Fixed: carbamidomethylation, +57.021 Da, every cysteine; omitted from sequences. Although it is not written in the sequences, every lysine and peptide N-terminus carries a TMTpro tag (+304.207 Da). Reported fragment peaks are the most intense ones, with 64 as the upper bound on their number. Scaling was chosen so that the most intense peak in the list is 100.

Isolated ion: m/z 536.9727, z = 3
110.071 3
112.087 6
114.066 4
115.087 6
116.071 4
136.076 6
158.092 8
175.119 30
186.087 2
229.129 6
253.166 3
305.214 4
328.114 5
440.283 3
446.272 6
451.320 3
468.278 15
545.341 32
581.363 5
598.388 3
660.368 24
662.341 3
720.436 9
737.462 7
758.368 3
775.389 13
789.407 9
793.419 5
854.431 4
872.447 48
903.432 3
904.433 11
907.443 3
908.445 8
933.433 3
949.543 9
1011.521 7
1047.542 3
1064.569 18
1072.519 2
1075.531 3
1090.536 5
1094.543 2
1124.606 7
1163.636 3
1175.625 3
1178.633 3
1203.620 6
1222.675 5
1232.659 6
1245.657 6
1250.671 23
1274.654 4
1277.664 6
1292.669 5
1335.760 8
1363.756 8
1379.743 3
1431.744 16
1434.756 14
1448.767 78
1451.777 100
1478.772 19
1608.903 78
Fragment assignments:
ion	m/z
immonium R-NH3	112.09
immonium Y	136.08
y1-NH3	158.09
y1	175.12
y2-NH3	229.13
intact tag	305.21
int PDD	328.11
a1	440.28
y4	446.27
b1	468.28
y5	545.34
b2	581.36
y6	660.37
b3-NH3	720.44
b3	737.46
y7-NH3	758.37
y7	775.39
y8-H2O	854.43
y8	872.45
b5	949.54
y9-NH3	1011.52
b6-NH3	1047.54
b6	1064.57
y10-NH3	1124.61
b7	1163.64
a8	1222.68
b8-H2O	1232.66
b8	1250.67
a9	1335.76
b9	1363.76
p	1608.90
Ranking:
  YLRPDDVSLAR (confidence 0.99)
PTMs: only the fixed ones
Calculated monoisotopic mass: 1607.8956 Da
Mass error: +0.4 ppm
Matched intensity: 54%
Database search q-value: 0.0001
Organism: Rattus norvegicus

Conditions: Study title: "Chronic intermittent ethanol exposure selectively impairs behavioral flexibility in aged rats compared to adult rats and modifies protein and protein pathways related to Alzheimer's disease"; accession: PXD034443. Sample species: Rattus norvegicus. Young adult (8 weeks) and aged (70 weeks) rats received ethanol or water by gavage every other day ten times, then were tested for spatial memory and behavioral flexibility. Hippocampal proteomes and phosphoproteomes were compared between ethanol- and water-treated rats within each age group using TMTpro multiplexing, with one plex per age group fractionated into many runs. The enzyme used for digestion was trypsin. The instrument used was Q Exactive HF.